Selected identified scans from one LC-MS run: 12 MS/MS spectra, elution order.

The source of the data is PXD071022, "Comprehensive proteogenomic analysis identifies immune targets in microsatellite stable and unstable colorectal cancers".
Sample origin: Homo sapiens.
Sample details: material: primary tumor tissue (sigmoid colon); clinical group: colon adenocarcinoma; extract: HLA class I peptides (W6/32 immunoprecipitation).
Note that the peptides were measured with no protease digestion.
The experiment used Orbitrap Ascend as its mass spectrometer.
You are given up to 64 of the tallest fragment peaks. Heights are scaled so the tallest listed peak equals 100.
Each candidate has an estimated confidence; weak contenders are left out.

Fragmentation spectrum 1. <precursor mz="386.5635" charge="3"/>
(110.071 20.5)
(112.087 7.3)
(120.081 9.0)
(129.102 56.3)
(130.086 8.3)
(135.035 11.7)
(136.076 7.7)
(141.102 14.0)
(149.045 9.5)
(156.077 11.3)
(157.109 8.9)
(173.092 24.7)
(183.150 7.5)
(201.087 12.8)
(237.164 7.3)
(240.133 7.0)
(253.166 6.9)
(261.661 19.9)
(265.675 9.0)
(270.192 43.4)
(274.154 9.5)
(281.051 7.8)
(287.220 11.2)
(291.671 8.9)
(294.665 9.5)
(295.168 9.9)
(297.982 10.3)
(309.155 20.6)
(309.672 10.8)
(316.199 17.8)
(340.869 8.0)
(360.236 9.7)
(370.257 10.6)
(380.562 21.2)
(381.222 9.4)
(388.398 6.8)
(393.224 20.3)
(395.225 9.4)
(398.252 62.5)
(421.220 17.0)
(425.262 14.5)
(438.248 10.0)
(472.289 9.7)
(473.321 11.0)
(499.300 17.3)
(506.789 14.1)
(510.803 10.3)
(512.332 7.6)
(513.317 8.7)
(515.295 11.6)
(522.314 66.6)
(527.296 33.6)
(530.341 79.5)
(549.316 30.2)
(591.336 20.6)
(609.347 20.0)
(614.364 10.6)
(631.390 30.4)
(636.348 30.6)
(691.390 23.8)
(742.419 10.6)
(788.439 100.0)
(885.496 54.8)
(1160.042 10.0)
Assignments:
360.236: y(3)
473.321: y(4)
237.164: y(4) 2+
530.341: y(5)
265.675: y(5) 2+
631.390: y(6)
316.199: y(6) 2+
270.192: b(2)
398.252: b(3)
527.296: b(4)
129.102: y(1)-H2O
130.086: y(1)-NH3
513.317: y(5)-NH3
614.364: y(6)-NH3
742.419: y(7)-H2O
253.166: b(2)-NH3
381.222: b(3)-NH3
370.257: a(3)
499.300: a(4)
380.562: prec-H2O 3+
112.087: Imm-R-NH3
Peptide matches:
#1 RLQETGLRGK (99%)
Apparently also in the isolation window: RTYKSPLRH, 3+, precursor 386.56. Ions: y(1) 156.077, b(3) 421.220, y(3) 425.262, y(4) 522.314, b(4) 549.316, y(5) 609.347, b(5) 636.348

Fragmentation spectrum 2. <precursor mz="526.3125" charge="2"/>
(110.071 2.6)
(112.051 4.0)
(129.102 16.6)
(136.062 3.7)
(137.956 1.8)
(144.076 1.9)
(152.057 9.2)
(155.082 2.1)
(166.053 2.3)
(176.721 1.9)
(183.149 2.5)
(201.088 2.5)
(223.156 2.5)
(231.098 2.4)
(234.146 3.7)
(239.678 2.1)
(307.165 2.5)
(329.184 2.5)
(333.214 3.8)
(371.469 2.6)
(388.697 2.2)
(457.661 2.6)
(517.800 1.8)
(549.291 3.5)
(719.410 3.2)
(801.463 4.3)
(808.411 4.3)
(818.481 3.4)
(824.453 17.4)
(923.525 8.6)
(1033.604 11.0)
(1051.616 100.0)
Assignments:
234.146: y(2)
333.214: y(3)
549.291: y(5)
824.453: y(7)
923.525: y(8)
719.410: b(6)
818.481: b(7)
129.102: y(1)-H2O
517.800: prec-NH3 2+
1051.616: prec
Peptide matches:
#1 KVFKTDVSK (99%)

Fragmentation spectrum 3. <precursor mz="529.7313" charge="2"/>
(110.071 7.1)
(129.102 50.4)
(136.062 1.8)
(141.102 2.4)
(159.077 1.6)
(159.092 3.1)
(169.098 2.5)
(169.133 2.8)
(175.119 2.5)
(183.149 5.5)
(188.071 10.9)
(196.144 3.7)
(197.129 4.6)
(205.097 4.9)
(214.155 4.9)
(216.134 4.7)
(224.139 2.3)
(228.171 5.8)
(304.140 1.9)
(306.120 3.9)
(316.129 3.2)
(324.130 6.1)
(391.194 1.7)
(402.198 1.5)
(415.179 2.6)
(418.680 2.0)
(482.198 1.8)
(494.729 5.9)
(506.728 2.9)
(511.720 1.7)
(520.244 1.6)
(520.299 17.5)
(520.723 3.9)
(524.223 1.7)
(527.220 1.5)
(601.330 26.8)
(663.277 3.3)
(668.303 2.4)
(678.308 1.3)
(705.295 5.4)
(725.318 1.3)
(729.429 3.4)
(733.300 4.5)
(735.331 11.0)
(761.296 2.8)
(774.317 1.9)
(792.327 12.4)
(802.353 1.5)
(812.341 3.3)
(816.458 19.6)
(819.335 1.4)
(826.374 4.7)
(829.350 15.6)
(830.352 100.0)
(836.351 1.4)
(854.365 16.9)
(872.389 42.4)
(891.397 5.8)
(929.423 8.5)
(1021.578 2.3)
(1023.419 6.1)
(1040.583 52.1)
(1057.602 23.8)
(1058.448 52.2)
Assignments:
205.097: y(1)
678.308: y(5)
735.331: y(6)
872.389: y(7)
324.130: b(3)
482.198: b(5)
725.318: b(7)
854.365: b(8)
316.129: y(2)-H2O
306.120: b(3)-H2O
836.351: b(8)-H2O
418.680: b(8)-H2O 2+
159.077: a(2)
826.374: a(8)
520.723: prec-H2O 2+
1058.448: prec
110.071: Imm-H
159.092: Imm-W
Peptide matches:
#1 GEHGTKDEW (99%)

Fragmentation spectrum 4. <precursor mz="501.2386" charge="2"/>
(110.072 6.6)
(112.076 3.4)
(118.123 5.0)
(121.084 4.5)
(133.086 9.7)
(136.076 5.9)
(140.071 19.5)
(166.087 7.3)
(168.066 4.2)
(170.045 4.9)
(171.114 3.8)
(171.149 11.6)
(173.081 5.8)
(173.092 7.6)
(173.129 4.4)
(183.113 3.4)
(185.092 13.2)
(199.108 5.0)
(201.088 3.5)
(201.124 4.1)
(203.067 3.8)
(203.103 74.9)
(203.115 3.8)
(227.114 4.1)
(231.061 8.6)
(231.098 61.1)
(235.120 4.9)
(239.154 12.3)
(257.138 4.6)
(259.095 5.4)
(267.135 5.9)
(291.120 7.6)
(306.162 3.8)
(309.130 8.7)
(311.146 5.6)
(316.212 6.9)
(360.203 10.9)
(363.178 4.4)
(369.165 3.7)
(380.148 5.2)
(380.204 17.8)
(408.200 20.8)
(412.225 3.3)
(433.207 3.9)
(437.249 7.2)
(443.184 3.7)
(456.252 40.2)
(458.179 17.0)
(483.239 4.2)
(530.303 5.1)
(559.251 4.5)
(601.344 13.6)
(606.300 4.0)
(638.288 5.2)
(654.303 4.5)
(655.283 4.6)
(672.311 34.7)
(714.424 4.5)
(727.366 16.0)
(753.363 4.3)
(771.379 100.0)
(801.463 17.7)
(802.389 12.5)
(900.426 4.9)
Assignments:
166.087: y(1)
267.135: y(2)
672.311: y(6)
771.379: y(7)
900.426: y(8)
231.098: b(2)
638.288: b(6)
483.239: y(4)-H2O
654.303: y(6)-H2O
655.283: y(6)-NH3
753.363: y(7)-H2O
203.103: a(2)
171.114: int PT-CO
199.108: int PT
235.120: int HP
309.130: int GNH
408.200: int VGNH
110.072: Imm-H
Peptide matches:
#1 TEVGNHPTF (99%)

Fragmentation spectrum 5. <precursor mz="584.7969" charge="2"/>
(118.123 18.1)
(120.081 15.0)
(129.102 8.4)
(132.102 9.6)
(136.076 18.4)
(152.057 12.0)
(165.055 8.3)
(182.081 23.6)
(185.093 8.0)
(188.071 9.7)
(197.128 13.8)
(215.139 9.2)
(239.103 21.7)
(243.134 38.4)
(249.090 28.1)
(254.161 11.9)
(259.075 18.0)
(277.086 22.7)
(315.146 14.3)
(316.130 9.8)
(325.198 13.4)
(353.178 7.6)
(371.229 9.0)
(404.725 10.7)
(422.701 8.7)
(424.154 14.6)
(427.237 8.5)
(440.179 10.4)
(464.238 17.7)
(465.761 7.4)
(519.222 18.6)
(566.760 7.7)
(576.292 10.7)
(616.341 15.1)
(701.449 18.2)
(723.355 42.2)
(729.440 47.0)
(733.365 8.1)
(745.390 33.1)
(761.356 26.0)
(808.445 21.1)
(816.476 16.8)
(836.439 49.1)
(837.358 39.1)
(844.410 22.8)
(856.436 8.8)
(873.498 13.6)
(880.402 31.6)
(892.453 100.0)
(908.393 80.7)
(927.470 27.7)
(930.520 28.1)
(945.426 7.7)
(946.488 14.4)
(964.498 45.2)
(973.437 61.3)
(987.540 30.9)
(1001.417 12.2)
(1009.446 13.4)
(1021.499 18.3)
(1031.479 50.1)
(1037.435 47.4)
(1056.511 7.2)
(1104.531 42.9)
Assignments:
723.355: b(6)
836.439: b(7)
964.498: b(8)
315.146: y(2)-H2O
316.130: y(2)-NH3
353.178: b(6)-H2O 2+
946.488: b(8)-H2O
808.445: a(7)
576.292: prec-NH3 2+
Peptide matches:
#1 AERHTQIQW (90%)
Apparently also in the isolation window: RPAPPPISGGGY, 2+, precursor 584.81. Ions: y(1) 182.081, y(2) 239.103, b(2) 254.161, b(3) 325.198, y(5) 440.179, b(7) 729.440, b(8) 816.476, b(9) 873.498, b(10) 930.520, b(11) 987.540

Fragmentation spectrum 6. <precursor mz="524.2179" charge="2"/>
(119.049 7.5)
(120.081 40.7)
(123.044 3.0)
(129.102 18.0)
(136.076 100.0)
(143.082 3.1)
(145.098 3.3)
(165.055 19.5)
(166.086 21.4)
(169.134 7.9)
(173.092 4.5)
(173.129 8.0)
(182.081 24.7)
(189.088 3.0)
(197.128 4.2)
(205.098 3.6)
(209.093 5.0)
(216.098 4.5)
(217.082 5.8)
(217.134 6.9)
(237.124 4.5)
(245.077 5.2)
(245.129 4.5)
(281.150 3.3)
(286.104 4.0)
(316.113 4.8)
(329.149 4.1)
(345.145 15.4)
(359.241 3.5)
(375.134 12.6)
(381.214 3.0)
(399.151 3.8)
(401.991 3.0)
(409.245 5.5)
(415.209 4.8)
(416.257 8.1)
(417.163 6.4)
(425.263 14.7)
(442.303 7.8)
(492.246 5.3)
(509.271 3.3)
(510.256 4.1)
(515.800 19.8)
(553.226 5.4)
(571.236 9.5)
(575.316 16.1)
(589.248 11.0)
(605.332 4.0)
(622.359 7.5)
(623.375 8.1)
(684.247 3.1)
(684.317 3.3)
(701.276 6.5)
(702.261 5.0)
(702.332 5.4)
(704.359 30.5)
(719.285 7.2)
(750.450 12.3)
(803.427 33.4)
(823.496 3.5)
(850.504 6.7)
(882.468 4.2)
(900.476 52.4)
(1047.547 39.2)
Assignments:
166.086: y(1)
329.149: y(2)
189.088: b(2)
719.285: b(7)
286.104: b(3)-H2O
701.276: b(7)-H2O
702.261: b(7)-NH3
316.113: int DEA
417.163: int TDEA
120.081: Imm-F
136.076: Imm-Y
Peptide matches:
#1 STDEANTYF (90%)

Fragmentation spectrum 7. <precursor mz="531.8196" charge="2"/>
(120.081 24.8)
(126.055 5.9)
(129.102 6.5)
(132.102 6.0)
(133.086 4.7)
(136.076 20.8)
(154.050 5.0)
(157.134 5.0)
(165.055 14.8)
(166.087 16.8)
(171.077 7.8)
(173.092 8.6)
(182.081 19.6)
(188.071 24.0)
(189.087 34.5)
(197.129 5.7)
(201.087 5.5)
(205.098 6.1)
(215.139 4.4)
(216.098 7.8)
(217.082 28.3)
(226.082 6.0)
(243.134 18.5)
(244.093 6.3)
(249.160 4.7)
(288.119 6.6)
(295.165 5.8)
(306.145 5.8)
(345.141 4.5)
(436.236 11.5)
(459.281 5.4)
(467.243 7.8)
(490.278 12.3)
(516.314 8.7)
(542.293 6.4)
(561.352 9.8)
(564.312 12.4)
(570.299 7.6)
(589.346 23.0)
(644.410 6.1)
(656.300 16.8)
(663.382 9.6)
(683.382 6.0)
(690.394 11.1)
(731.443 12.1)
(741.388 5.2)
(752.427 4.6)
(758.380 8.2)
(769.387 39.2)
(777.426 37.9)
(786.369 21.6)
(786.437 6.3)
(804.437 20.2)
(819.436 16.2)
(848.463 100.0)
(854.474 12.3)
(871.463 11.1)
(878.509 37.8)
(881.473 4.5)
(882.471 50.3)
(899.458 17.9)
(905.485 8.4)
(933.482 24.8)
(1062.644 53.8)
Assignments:
516.314: y(4)
644.410: y(5)
731.443: y(6)
878.509: y(7)
157.134: a(2)
120.081: Imm-F
Peptide matches:
#1 ALFSKVLER (90%)
Apparently also in the isolation window: SEANVREIF, 2+, precursor 532.77. Ions: y(1) 166.087, b(2) 217.082, b(3) 288.119, y(4) 564.312, y(5) 663.382, y(6) 777.426, b(7) 786.369, y(7) 848.463, b(8) 899.458

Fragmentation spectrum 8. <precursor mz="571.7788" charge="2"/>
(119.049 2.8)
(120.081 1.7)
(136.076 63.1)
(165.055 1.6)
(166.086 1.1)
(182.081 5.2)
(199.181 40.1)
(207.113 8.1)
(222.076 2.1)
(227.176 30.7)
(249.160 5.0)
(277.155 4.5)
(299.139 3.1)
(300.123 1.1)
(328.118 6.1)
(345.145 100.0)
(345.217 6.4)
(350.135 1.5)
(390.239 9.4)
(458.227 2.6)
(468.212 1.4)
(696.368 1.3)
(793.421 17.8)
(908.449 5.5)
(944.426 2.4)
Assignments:
166.086: y(1)
696.368: y(6)
793.421: y(7)
908.449: y(8)
350.135: b(3)
207.113: a(2)
120.081: Imm-F
Peptide matches:
#1 SFDPSTRSVF (90%)

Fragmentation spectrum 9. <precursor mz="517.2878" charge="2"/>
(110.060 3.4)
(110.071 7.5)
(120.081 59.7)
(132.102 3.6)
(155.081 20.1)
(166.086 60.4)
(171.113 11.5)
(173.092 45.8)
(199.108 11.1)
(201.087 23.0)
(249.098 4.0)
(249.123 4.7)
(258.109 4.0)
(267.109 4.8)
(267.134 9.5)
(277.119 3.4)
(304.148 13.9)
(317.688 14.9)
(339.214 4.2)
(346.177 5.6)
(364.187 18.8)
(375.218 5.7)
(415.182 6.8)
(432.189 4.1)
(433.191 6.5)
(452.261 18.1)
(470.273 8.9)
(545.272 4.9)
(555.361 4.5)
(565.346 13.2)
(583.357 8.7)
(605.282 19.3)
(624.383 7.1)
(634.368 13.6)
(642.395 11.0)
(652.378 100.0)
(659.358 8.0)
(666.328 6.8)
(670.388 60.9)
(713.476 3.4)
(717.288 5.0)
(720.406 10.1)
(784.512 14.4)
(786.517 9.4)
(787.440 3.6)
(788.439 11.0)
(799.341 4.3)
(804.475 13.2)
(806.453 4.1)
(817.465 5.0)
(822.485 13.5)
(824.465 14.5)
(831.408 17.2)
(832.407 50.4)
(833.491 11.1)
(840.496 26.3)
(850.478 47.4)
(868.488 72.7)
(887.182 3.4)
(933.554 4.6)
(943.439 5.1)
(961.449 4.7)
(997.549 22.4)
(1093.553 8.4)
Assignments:
166.086: y(1)
267.134: y(2)
364.187: y(3)
720.406: y(6)
833.491: y(7)
201.087: b(2)
470.273: b(4)
583.357: b(5)
670.388: b(6)
868.488: b(8)
249.123: y(2)-H2O
346.177: y(3)-H2O
452.261: b(4)-H2O
565.346: b(5)-H2O
652.378: b(6)-H2O
375.218: b(7)-H2O 2+
850.478: b(8)-H2O
173.092: a(2)
555.361: a(5)
642.395: a(6)
840.496: a(8)
171.113: int PT-CO
199.108: int PT
120.081: Imm-F
Peptide matches:
#1 EAIRISPTF (99%)

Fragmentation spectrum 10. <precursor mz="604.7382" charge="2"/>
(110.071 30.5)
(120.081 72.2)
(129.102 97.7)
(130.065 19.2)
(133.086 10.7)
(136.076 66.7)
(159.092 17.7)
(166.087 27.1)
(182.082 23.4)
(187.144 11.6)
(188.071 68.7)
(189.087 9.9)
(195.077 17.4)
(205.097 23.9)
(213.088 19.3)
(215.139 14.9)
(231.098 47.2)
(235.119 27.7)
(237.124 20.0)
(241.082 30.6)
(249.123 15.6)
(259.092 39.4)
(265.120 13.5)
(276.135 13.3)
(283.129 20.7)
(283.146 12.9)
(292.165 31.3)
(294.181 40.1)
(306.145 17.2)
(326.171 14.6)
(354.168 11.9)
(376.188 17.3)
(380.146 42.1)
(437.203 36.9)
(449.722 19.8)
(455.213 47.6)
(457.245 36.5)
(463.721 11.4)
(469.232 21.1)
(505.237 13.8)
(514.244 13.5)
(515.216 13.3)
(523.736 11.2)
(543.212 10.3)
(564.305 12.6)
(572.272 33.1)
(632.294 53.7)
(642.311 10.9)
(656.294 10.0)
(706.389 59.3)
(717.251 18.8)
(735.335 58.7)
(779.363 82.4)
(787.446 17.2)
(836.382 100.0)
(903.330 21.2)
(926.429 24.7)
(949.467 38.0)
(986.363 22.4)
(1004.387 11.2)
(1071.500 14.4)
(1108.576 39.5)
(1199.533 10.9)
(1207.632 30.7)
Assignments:
205.097: y(1)
306.145: y(2)
717.251: b(6)
903.330: b(7)
1004.387: b(8)
986.363: b(8)-H2O
189.087: a(2)
110.071: Imm-H
159.092: Imm-W
Peptide matches:
#1 SESHM[Oxidation]EWTW (90%)
Apparently also in the isolation window: EELTYDYKF, 2+, precursor 604.28. Ions: y(1) 166.087, b(2) 259.092, y(2) 294.181, y(3) 457.245, y(4) 572.272, y(5) 735.335, y(6) 836.382, y(7) 949.467

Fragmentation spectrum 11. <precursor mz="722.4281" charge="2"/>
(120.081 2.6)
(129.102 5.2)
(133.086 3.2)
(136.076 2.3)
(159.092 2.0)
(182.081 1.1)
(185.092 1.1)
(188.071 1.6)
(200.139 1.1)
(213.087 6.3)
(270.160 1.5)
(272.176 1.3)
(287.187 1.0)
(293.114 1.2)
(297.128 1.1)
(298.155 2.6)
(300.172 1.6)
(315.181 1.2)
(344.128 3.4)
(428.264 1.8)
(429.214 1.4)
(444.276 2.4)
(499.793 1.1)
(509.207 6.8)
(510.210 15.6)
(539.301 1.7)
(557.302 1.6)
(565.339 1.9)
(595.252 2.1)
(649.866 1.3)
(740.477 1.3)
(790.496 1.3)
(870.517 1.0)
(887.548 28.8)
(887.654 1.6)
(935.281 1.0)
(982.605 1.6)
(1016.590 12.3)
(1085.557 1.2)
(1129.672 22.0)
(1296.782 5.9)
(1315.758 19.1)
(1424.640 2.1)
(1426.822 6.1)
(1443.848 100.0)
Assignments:
790.496: y(6)
887.548: y(7)
444.276: y(7) 2+
1016.590: y(8)
1129.672: y(9)
565.339: y(9) 2+
1315.758: y(10)
315.181: b(2)
428.264: b(3)
557.302: b(4)
870.517: y(7)-NH3
499.793: y(8)-H2O 2+
649.866: y(10)-NH3 2+
298.155: b(2)-NH3
539.301: b(4)-H2O
287.187: a(2)
1443.848: prec
429.214: int WLE
120.081: Imm-F
159.092: Imm-W
Peptide matches:
#1 KWLEPLKNLRF (99%)

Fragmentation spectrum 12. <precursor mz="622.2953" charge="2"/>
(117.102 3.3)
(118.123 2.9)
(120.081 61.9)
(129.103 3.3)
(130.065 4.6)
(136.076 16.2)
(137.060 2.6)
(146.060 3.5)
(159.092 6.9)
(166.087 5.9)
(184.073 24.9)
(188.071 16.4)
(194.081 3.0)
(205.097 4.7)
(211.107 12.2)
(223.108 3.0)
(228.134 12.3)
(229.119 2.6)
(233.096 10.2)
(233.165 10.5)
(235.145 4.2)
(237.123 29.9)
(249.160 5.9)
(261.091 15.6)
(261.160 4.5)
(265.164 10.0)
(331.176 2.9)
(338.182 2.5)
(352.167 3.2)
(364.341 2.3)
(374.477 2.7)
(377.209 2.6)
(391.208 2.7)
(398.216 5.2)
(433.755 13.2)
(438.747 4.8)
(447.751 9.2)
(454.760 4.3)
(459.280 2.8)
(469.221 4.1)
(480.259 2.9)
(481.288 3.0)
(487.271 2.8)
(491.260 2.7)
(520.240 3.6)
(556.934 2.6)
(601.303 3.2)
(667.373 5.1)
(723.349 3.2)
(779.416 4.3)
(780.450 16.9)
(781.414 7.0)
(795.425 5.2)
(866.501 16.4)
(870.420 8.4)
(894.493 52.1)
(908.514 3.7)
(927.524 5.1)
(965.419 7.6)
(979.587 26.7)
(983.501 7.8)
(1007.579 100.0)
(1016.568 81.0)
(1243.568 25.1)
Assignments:
205.097: y(1)
352.167: y(2)
723.349: y(5)
870.420: y(6)
983.501: y(7)
261.091: b(2)
233.096: a(2)
120.081: Imm-F
159.092: Imm-W
Peptide matches:
#1 MEIFKNEFW (99%)